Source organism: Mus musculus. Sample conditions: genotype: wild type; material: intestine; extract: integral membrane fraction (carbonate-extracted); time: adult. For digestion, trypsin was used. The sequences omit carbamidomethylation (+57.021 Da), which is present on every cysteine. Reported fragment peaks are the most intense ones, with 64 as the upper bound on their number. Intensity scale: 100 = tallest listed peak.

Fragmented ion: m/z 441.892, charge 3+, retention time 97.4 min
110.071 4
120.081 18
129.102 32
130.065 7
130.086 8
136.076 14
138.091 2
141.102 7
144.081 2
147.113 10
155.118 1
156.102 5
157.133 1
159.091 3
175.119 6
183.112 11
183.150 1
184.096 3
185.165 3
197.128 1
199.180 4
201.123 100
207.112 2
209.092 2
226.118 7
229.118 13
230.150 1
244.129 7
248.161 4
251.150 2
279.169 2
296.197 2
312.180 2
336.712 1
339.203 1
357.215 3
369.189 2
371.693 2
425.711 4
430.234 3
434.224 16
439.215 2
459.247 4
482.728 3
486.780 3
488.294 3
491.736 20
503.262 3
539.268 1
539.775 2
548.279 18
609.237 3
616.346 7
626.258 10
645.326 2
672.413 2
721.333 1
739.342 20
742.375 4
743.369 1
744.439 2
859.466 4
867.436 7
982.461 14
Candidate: DLIDKICW[Dioxidation]TK
Certainty: 90%
Other contenders: none
Mods: dioxidation on W8; Chemical formula: C58H94N14O19S; Monoisotopic mass: 1322.6540 Da; Intensity explained: 67%; Taxon: Mus musculus; Order not fixed by the main ion series: D1-L2, C7-W8
Assignments: y1 147.113, y2 248.161, y4 626.258, y5 739.342, y6 867.436, y6^2 434.224, y7 982.461, y7^2 491.736, y8^2 548.279, b2 229.118, y1-H2O 129.102, y1-NH3 130.086, y2-H2O 230.150, y4-NH3 609.237, y5-H2O 721.333, y6-NH3^2 425.711, y7-H2O^2 482.728, y8-H2O^2 539.268, b4-H2O 439.215, a2 201.123, int DK 244.129, int IDK 357.215, imm W 159.091, y8-H2O^2 13C 539.775